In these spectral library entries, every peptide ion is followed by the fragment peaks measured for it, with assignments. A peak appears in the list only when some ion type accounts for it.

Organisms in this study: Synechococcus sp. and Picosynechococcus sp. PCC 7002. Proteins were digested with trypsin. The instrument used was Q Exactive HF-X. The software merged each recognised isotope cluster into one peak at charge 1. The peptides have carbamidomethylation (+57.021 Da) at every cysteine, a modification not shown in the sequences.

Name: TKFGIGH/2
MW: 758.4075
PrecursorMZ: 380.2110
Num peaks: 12
212.138 11 b2-18
213.098 99 y2
213.121 4 b2-17
228.134 9 GIG internal
230.149 22 b2
321.173 4 y6-17^2
326.181 17 y3
359.206 4 b3-18
377.218 7 b3
383.203 26 y4
530.274 100 y5
658.358 4 y6
Confidence: 0.98

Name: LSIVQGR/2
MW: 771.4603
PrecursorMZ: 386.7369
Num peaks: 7
201.123 29 b2
232.141 18 y2
296.196 12 b3-18
360.196 40 y3
459.267 96 y4
572.348 81 y5
659.378 100 y6
Confidence: 0.99

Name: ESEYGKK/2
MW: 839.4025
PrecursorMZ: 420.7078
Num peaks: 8
217.082 22 b2
275.208 31 y2
332.228 91 y3
411.702 19 p-18^2
495.294 100 y4
624.331 23 y5
694.305 17 b6
711.365 17 y6
Confidence: 0.99

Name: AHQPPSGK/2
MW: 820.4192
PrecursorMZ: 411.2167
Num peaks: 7
204.134 17 y2
209.103 100 b2
337.159 21 b3
375.697 10 y7^2
388.217 20 y4
485.268 44 y5
596.307 16 y6-17
Confidence: 0.99